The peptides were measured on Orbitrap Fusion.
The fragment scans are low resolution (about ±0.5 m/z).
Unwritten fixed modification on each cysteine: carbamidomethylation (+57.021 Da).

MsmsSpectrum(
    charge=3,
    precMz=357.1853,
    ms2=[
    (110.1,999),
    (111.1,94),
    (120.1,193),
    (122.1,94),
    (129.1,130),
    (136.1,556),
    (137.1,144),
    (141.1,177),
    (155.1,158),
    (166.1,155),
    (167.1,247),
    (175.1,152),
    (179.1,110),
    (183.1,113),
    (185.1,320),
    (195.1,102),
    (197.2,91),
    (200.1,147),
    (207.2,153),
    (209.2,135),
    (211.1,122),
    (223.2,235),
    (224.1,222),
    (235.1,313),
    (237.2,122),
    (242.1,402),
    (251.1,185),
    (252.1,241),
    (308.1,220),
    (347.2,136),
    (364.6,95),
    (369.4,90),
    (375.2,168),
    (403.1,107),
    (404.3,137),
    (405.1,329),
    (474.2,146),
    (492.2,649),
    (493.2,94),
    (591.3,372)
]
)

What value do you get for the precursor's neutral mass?
1068.534 Da, where the mass equals 3 times (m/z − 1.00728).

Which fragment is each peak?
110.1 immonium H, 136.1 immonium Y, 167.1 y1-H2O+, 185.1 y1+, 211.1 b2-NH3+, 242.1 y2+, 364.6 y6++, 405.1 y3+, 492.2 y4+, 493.2 y4+ isotope, 591.3 y5+

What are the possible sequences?
NLNHVSYGR(+10.01) [0.99]